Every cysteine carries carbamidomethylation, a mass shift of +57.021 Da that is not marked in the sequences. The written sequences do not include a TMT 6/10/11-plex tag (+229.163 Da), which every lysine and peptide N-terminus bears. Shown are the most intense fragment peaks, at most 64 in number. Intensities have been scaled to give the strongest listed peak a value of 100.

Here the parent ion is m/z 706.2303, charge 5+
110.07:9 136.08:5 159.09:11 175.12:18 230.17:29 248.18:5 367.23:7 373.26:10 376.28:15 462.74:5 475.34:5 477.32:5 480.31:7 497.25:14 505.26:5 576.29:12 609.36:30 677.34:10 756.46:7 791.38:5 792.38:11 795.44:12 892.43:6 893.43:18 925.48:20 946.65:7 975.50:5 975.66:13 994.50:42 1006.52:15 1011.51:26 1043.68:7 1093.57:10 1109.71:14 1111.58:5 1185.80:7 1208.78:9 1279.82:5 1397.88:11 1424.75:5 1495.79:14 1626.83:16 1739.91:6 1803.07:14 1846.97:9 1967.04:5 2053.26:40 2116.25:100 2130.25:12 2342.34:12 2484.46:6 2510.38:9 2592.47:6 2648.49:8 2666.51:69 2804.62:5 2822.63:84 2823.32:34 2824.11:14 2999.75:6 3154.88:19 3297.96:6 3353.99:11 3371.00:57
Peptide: TIGILTKPDLVDKGTEDKVVDVVR
Certainty: 90%
Alternative assignments: n/a
PTMs: only the fixed ones
Molecular formula: C147[13C]16H280N34[15N]4O46
Error: -0.2 ppm
Cleavages seen: 6 of 23
Residues the ladder does not order: T1-K7, P8-D9, L10-D12, K13-D17, K18-D21
Labelled peaks:
y1 +R 175.12
y3 +VV 373.26
y7 1043.68
y12 1803.07
y15 +LVD 2130.25
y17 +PD 2342.34
b7 1185.80
b9 +PD 1397.88
b17 2484.46
b21 3154.88
whole tag 230.17

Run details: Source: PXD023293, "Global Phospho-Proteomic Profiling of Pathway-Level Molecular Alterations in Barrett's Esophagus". The sample analysed here came from Homo sapiens. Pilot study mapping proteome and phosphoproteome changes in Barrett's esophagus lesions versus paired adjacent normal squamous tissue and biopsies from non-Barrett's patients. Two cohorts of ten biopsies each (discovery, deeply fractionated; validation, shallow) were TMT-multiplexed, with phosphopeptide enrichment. Recorded for this sample: material: esophageal biopsy; multiplexed: Barrett's esophagus, paired adjacent normal and non-Barrett's control biopsies. The peptides come from proteins digested with trypsin. The instrument used was Q Exactive HF-X. The peak lists were processed by MaxQuant, which moves fragments of known charge to their 1+ m/z.